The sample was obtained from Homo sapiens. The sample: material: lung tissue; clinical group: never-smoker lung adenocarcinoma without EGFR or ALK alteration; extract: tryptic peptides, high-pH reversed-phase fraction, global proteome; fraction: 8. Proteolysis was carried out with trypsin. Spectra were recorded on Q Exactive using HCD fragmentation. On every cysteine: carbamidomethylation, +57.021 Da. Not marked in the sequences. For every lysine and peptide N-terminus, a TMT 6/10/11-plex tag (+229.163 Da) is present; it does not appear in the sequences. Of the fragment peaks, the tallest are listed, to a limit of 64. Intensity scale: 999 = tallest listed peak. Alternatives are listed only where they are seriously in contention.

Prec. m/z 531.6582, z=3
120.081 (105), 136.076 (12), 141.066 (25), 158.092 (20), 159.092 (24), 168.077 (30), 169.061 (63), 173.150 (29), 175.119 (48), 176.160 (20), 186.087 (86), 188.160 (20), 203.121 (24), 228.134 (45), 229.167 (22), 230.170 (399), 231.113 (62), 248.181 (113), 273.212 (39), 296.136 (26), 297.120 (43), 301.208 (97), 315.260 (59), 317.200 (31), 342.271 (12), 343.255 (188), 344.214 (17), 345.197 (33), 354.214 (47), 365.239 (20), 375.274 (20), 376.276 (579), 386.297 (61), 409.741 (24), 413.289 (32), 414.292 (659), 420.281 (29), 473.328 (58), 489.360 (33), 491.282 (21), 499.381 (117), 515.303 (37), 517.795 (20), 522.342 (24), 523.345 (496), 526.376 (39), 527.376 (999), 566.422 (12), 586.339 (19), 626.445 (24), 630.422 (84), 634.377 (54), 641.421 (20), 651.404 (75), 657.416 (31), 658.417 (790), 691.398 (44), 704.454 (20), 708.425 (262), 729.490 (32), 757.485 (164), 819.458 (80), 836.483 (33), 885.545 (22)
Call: LAIMVQGQFK
Confidence: confident
Other possibilities: none
Modifications: only the fixed ones; Molecular formula: C68[13C]8H127N15[15N]2O17S; Theoretical neutral mass: 1591.9526 Da; Bond coverage: 9 of 9; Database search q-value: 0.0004; Neutral mass: 1591.953 Da
Explained peaks: 376.276 -> y1, 523.345 -> y2, 651.404 -> y3, 708.425 -> y4, 836.483 -> y5, 343.255 -> b1, 414.292 -> b2, 527.376 -> b3, 658.417 -> b4, 757.485 -> b5, 885.545 -> b6, 634.377 -> y3-NH3, 691.398 -> y4-NH3, 819.458 -> y5-NH3, 315.260 -> a1, 386.297 -> a2, 499.381 -> a3, 630.422 -> a4, 729.490 -> a5, 158.092 -> int(QG-CO), 186.087 -> int(QG), 228.134 -> int(VQ), 120.081 -> Imm-F, 230.170 -> whole tag